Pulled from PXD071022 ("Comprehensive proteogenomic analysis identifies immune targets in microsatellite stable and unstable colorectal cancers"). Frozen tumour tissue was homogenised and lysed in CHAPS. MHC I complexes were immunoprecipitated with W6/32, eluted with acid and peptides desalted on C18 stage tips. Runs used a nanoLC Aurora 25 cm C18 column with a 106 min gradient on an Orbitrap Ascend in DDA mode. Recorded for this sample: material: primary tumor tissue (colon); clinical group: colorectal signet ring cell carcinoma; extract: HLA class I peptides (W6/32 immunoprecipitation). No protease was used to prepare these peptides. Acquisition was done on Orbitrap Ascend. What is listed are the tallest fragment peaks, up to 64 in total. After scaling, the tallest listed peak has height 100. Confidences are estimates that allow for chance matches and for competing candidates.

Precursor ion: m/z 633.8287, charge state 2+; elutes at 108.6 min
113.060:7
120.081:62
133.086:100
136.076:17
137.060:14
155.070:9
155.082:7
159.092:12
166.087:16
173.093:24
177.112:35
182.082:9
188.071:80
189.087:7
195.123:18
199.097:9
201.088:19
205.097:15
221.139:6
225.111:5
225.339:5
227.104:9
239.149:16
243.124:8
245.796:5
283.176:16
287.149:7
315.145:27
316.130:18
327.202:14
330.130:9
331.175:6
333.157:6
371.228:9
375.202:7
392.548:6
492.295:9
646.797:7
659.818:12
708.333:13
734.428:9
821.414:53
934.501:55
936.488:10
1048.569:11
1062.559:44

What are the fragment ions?
205.097	y1 +W
333.157	y2 +Q
201.088	b2 +AE
330.130	b3 +E
708.333	b6 +LQH
821.414	b7 +L
934.501	b8 +L
1062.559	b9 +Q
315.145	y2-18
316.130	y2-17
1048.569	y8-18
173.093	a2
492.295	LQHL internal
159.092	imm(W)

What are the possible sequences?
AEELQHLLQW
Confidence in the match: 0.99

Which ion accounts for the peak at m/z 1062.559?
Identity of m/z 1062.559: b9 - the first 9 residues (AEELQHLLQ), charge 1+.

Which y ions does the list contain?
y1 and y2.

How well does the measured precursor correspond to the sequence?
m/z (calc) = 633.8275; error = +1.9 ppm.

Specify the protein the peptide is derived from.
Phosphatidylinositol N-acetylglucosaminyltransferase subunit Q (PIGQ, Q9BRB3), residues 317 to 326.